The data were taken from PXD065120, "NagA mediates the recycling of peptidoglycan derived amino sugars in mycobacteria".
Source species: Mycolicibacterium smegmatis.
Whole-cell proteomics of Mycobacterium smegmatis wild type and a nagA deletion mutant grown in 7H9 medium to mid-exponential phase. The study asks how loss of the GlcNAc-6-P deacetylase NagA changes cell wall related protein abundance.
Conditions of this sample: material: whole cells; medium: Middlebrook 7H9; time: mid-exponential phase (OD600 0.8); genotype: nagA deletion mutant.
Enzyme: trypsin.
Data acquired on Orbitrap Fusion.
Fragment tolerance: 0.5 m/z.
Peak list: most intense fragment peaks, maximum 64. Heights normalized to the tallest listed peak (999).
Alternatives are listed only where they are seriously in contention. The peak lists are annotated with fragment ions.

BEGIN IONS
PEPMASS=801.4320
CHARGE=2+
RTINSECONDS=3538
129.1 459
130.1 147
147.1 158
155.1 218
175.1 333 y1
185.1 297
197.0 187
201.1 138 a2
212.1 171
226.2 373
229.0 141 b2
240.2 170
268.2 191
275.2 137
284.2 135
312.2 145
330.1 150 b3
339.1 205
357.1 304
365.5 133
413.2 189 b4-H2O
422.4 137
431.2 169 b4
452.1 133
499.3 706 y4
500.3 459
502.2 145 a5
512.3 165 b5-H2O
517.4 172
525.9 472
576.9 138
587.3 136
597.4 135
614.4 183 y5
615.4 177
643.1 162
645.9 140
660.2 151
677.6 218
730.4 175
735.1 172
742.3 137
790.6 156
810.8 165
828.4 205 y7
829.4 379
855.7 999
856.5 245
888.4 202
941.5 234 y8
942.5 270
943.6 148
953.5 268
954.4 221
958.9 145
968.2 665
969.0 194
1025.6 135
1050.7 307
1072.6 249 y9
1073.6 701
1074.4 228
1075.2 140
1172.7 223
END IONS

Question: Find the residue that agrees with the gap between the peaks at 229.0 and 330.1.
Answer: A difference of 101.1 is observed; it matches threonine (T), residue mass 101.0.

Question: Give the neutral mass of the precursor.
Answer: It comes to 1600.849 Da, via (m/z − 1.00728) × 2.

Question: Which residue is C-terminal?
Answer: R (arginine).

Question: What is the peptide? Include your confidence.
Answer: LDTTVMLVDDPVKR
Confidence: very high

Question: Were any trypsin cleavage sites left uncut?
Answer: The enzyme failed to cut after K13, giving a count of 1.

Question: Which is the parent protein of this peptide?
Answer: asparagine synthase (glutamine-hydrolyzing) (MSMEI_2532, I7FBU9), residues 451 to 464.